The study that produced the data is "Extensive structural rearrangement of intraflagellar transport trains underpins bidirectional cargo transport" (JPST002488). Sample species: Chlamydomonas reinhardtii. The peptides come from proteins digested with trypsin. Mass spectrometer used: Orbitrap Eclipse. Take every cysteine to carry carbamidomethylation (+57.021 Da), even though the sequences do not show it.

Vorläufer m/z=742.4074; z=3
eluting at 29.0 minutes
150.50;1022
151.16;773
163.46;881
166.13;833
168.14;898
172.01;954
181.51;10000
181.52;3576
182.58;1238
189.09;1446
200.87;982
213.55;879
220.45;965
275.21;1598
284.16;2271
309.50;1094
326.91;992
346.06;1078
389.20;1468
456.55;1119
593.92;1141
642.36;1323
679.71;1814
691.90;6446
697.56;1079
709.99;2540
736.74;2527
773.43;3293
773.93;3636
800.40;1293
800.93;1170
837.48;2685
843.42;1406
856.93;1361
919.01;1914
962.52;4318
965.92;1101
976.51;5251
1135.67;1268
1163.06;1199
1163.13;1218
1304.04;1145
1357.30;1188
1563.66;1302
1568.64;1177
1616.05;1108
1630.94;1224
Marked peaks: 275.21 y2 +KK; 691.90 y13++; 773.43 y14++ +Y; 837.48 y15++ +K; 919.01 y16++ +Y; 962.52 y17++ +S; 679.71 y18+++ +L; 189.09 b2 +ST; 389.20 b4 +LS; 843.42 b7 +YKY; 284.16 b3-H2O; 736.74 precursor-NH3+++; 773.93 y14++ isotope
Proposed peptide: STLSYKYPAGRPNPTGFLKK
Confidence in the match: fairly high
Also possible: none
Mods: none; Formula: C103H161N27O28; Calculated mass: 2224.2004 Da; Bonds covered: 7 of 19; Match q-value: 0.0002; Protein: Parkin-co-regulated gene product (PACRG, B1B601); Residues: 65-84; Observed mass: 2224.200 Da; Stretches of unproven order: S1-T2, P8-L18